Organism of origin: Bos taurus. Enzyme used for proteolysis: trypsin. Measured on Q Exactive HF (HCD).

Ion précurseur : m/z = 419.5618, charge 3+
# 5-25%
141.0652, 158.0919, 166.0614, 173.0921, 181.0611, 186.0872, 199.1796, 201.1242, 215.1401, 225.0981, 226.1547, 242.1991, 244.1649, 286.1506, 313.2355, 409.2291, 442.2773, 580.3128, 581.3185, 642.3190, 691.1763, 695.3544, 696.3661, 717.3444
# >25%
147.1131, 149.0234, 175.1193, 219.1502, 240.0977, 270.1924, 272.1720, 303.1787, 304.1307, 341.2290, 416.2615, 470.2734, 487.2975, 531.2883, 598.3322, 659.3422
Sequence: RLAEQQDLQR (99%)
Modifications: none
Molecular formula: C51H89N19O18
Matched intensity: 52%
Bond coverage: 8 of 9
Precursor neutral mass: 1255.664 Da
Order not shown by the fragments: R1-L2
Peaks accounted for: 158.0919 is y1-NH3, 175.1193 is y1, 242.1991 is a2, 270.1924 is b2, 286.1506 is y2-NH3, 303.1787 is y2, 313.2355 is a3, 341.2290 is b3, 416.2615 is y3, 442.2773 is a4, 470.2734 is b4, 531.2883 is y4, 580.3128 is b5-H2O, 598.3322 is b5, 642.3190 is y5-NH3, 659.3422 is y5